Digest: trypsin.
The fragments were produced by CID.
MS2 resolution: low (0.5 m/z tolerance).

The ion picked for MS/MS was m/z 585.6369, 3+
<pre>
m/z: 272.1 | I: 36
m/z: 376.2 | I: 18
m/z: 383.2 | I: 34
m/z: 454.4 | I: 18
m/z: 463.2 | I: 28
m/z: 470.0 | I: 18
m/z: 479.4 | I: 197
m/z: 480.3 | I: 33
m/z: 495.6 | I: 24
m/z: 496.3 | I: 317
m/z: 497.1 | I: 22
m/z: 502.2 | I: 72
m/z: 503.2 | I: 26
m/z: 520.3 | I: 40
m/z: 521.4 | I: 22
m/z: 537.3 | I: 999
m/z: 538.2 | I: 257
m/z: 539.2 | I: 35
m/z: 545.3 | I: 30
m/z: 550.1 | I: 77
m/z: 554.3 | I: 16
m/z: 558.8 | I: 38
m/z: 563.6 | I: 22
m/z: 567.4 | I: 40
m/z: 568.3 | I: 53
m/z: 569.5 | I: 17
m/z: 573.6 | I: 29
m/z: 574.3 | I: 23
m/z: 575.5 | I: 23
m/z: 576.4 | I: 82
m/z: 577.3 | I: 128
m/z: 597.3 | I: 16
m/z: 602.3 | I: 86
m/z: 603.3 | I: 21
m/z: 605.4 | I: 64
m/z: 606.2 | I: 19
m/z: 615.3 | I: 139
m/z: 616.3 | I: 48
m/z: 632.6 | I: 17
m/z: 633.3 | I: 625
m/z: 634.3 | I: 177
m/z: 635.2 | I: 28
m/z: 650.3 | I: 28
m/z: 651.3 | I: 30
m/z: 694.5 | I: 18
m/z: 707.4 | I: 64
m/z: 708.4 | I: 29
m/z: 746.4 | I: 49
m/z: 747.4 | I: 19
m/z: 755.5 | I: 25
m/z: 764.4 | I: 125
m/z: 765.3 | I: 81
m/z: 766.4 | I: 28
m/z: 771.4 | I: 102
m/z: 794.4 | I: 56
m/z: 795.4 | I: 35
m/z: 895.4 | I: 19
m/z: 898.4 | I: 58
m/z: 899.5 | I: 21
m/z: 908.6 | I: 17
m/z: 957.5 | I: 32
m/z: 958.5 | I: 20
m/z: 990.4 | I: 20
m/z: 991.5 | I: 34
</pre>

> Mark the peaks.
  633.3 b6-18
  496.3 y9(2+)
  479.4 y13-18(3+)
  577.3 b10(2+)
  764.4 b7
  602.3 y6
  991.5 y9
  545.3 y5
  651.3 b6
  755.5 b14(2+)
  603.3 y6 isotope
  990.4 b9

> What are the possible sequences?
EGDHVLLPEYGGLEVK (99%)